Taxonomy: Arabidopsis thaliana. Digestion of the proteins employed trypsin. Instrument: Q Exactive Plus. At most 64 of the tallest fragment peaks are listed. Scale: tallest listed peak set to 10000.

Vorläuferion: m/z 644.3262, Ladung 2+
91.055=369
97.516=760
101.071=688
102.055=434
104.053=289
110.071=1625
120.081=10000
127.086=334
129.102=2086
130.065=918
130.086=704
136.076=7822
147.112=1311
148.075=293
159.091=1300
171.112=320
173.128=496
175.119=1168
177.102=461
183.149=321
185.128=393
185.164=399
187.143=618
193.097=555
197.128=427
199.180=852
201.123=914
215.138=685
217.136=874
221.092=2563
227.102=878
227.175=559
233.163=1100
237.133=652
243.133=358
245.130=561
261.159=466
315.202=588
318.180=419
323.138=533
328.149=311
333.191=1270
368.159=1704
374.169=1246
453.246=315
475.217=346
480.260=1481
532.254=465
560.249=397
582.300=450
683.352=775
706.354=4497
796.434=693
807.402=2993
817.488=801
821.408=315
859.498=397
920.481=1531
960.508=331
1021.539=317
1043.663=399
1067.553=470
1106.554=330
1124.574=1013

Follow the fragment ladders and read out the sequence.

Since the precursor at m/z 644.3262 has charge 2+, its neutral mass is 1286.638 Da.

y ions: C-terminus first, starting mass water plus a proton (19.018):
y1 147.112: +128.094 = K
y2 333.191: +186.079 = W
y3 480.260: +147.069 = F
y5 706.354: +226.094 = a gap consistent with E + P
y6 807.402: +101.048 = T
y7 920.481: +113.079 = L/I
y8 1067.553: +147.072 = F
y9 1124.574: +57.021 = G
Last y ion to MH+: 163.07 = Y

b ladder, read from the N-terminal end, beginning with a proton (1.007):
b2 221.092: +220.085 = a gap consistent with G + Y
b3 368.159: +147.067 = F

Partial sequence: YGFLT<226.094>FWK. Leu and Ile weigh the same, so both are written L.

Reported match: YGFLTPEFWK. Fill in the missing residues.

The gap of 226.094 is PE, calculated 226.095.
Calculated mass 1286.634 Da; observed 1286.638 Da.

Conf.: 0.99
Matched peaks: 102.055 is imm(E) | 120.081 is imm(F) | 129.102 is y1-H2O | 130.086 is y1-NH3 | 136.076 is imm(Y) | 147.112 is y1 | 159.091 is imm(W) | 187.143 is int. LT-CO | 193.097 is a2 | 197.128 is int. LT-H2O | 215.138 is int. LT | 221.092 is b2 | 227.102 is int. PE | 233.163 is int. FL-CO | 261.159 is int. FL | 318.180 is int. GFL | 328.149 is int. TPE | 333.191 is y2 | 368.159 is b3 | 374.169 is int. PEF | 475.217 is int. TPEF | 480.260 is y3 | 560.249 is int. PEFW | 706.354 is y5 | 807.402 is y6 | 920.481 is y7 | 1067.553 is y8 | 1124.574 is y9